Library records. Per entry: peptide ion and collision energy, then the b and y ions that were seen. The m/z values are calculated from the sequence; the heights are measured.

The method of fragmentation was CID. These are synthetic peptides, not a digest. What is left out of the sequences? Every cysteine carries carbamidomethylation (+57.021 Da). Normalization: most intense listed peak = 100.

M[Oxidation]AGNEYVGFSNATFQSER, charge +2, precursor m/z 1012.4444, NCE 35
390.144 (int. 2) (b4)
391.194 (int. 9) (y3)
519.252 (int. 16) (y4)
520.244 (int. 4) (y9²⁺)
666.321 (int. 19) (y5)
682.250 (int. 7) (b6)
753.355 (int. 3) (y13²⁺)
767.368 (int. 21) (y6)
781.319 (int. 13) (b7)
838.405 (int. 14) (y7)
903.408 (int. 5) (y16²⁺)
952.448 (int. 15) (y8)
985.408 (int. 9) (b9)
1039.480 (int. 45) (y9)
1072.440 (int. 2) (b10)
1186.483 (int. 18) (b11)
1243.570 (int. 100) (y11)
1257.521 (int. 6) (b12)
1342.639 (int. 34) (y12)
1358.568 (int. 4) (b13)
1505.702 (int. 16) (y13)
1633.695 (int. 3) (b15)
1634.745 (int. 7) (y14)
1748.787 (int. 1) (y15)
1849.770 (int. 2) (b17)

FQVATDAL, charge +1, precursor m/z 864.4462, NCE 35
276.134 (int. 10) (b2)
375.203 (int. 12) (b3)
419.214 (int. 2) (y4)
446.240 (int. 20) (b4)
490.251 (int. 13) (y5)
547.287 (int. 12) (b5)
589.319 (int. 25) (y6)
662.314 (int. 47) (b6)
717.378 (int. 2) (y7)
733.352 (int. 100) (b7)

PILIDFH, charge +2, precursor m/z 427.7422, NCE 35
156.077 (int. 6) (y1)
211.144 (int. 28) (b2)
266.132 (int. 2) (y4²⁺)
303.145 (int. 47) (y2)
324.228 (int. 16) (b3)
418.172 (int. 12) (y3)
437.312 (int. 3) (b4)
531.256 (int. 19) (y4)
552.339 (int. 43) (b5)
644.340 (int. 100) (y5)
699.408 (int. 2) (b6)
757.424 (int. 5) (y6)

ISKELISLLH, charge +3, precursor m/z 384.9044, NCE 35
156.077 (int. 8) (y1)
201.123 (int. 6) (b2)
235.142 (int. 12) (y4²⁺)
269.161 (int. 9) (y2)
286.176 (int. 4) (b5²⁺)
291.684 (int. 8) (y5²⁺)
329.218 (int. 80) (b3)
342.718 (int. 42) (b6²⁺)
458.261 (int. 4) (b4)
469.277 (int. 88) (y4)
476.795 (int. 19) (y8²⁺)
520.311 (int. 100) (y9²⁺)
571.345 (int. 23) (b5)
582.361 (int. 4) (y5)
684.429 (int. 4) (b6)
824.488 (int. 1) (y7)

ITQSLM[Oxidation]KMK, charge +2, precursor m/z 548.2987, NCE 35
215.139 (int. 12) (b2)
278.153 (int. 9) (y2)
406.248 (int. 6) (y3)
409.726 (int. 9) (b7²⁺)
430.230 (int. 6) (b4)
441.233 (int. 38) (y7²⁺)
475.246 (int. 6) (b8²⁺)
491.757 (int. 100) (y8²⁺)
553.284 (int. 6) (y4)
666.368 (int. 15) (y5)
690.349 (int. 9) (b6)
753.400 (int. 47) (y6)
818.444 (int. 12) (b7)
881.458 (int. 38) (y7)
949.485 (int. 26) (b8)
982.506 (int. 3) (y8)

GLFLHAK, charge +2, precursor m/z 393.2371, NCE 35
147.113 (int. 2) (y1)
171.113 (int. 15) (b2)
218.150 (int. 6) (y2)
308.184 (int. 45) (y5²⁺)
318.181 (int. 11) (b3)
355.209 (int. 12) (y3)
364.726 (int. 6) (y6²⁺)
431.265 (int. 1) (b4)
468.293 (int. 30) (y4)
568.324 (int. 7) (b5)
615.361 (int. 100) (y5)
639.361 (int. 6) (b6)

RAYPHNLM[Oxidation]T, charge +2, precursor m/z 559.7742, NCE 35
228.146 (int. 2) (b2)
267.101 (int. 9) (y2)
313.164 (int. 2) (b5²⁺)
370.185 (int. 16) (b6²⁺)
380.185 (int. 4) (y3)
391.209 (int. 21) (b3)
426.727 (int. 29) (b7²⁺)
446.205 (int. 2) (y7²⁺)
481.724 (int. 4) (y8²⁺)
488.262 (int. 3) (b4)
494.228 (int. 8) (y4)
500.245 (int. 100) (b8²⁺)
625.320 (int. 16) (b5)
631.287 (int. 2) (y5)
728.340 (int. 17) (y6)
739.363 (int. 10) (b6)
852.448 (int. 16) (b7)

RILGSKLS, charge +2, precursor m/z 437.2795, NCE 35
219.134 (int. 12) (y2)
328.216 (int. 3) (b6²⁺)
347.229 (int. 2) (y3)
383.277 (int. 5) (b3)
384.758 (int. 100) (b7²⁺)
491.282 (int. 2) (y5)
527.330 (int. 16) (b5)
655.425 (int. 53) (b6)

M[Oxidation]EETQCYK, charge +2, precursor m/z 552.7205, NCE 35
277.085 (int. 30) (b2)
310.176 (int. 15) (y2)
406.128 (int. 34) (b3)
414.681 (int. 4) (y6²⁺)
470.207 (int. 38) (y3)
507.176 (int. 21) (b4)
598.265 (int. 26) (y4)
635.234 (int. 6) (b5)
699.313 (int. 77) (y5)
795.265 (int. 6) (b6)
828.356 (int. 100) (y6)
957.398 (int. 17) (y7)
958.328 (int. 15) (b7)

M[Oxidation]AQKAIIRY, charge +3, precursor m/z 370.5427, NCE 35
182.081 (int. 5) (y1)
219.080 (int. 4) (b2)
226.137 (int. 9) (y3²⁺)
238.120 (int. 2) (b4²⁺)
273.639 (int. 12) (b5²⁺)
282.679 (int. 10) (y4²⁺)
318.197 (int. 5) (y5²⁺)
330.181 (int. 23) (b6²⁺)
338.182 (int. 13) (y2)
347.138 (int. 5) (b3)
382.245 (int. 5) (y6²⁺)
386.723 (int. 2) (b7²⁺)
446.274 (int. 9) (y7²⁺)
451.266 (int. 100) (y3)
464.773 (int. 11) (b8²⁺)
475.233 (int. 6) (b4)
481.793 (int. 19) (y8²⁺)
546.270 (int. 36) (b5)
564.350 (int. 18) (y4)
635.388 (int. 3) (y5)
659.354 (int. 4) (b6)

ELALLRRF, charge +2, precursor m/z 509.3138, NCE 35
166.086 (int. 8) (y1)
243.134 (int. 4) (b2)
296.190 (int. 6) (y4²⁺)
314.171 (int. 6) (b3)
322.187 (int. 4) (y2)
352.732 (int. 2) (y5²⁺)
427.255 (int. 100) (b4)
444.793 (int. 72) (y7²⁺)
540.339 (int. 2) (b5)
696.440 (int. 4) (b6)
852.541 (int. 2) (b7)